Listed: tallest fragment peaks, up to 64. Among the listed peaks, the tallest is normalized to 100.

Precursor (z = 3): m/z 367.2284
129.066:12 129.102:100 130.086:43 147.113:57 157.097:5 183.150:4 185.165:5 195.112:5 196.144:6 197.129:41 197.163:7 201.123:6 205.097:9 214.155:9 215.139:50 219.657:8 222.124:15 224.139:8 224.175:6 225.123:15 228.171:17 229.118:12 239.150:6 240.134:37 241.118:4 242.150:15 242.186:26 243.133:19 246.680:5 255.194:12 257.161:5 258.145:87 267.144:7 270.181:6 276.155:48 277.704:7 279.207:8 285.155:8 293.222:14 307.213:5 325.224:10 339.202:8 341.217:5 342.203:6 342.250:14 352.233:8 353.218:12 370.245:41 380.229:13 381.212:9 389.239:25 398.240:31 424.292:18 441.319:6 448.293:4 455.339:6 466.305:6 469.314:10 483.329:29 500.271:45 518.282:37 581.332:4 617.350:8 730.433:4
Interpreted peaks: 147.113 [y(1) +K]; 276.155 [y(2) +E]; 389.239 [y(3) +L]; 228.171 [b(2) +KV]; 469.314 [b(4) +LQ]; 129.102 [y(1)-H2O]; 130.086 [y(1)-NH3]; 258.145 [y(2)-H2O]; 581.332 [b(5)-NH3]; 441.319 [a(4)]; 341.217 [int. VLQ]
Assignment: KVLQEILEK (95%)
Formula: C50H90N12O15 | Monoisotopic mass: 1098.6649 Da | Precursor mass error: -1.4 ppm | Backbone bonds with an ion: 5 of 8 | Protein: YEATS domain-containing protein 2 (YEATS2, Q9ULM3) | Protein positions: 1203-1211 | Taxon: Homo sapiens | Observed mass: 1098.663 Da | Stretches of unproven order: K1-V2, L3-Q4, E5-I6

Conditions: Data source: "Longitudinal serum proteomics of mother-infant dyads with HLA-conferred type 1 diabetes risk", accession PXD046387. Sample species: Homo sapiens. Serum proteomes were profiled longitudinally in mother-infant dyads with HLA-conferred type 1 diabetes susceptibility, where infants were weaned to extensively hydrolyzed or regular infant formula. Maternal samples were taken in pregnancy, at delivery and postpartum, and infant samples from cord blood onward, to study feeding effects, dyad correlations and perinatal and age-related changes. Sample details: material: serum; clinical group: HLA-conferred type 1 diabetes risk. The digestion used trypsin. Precursors were fragmented using HCD; instrument: Q Exactive HF.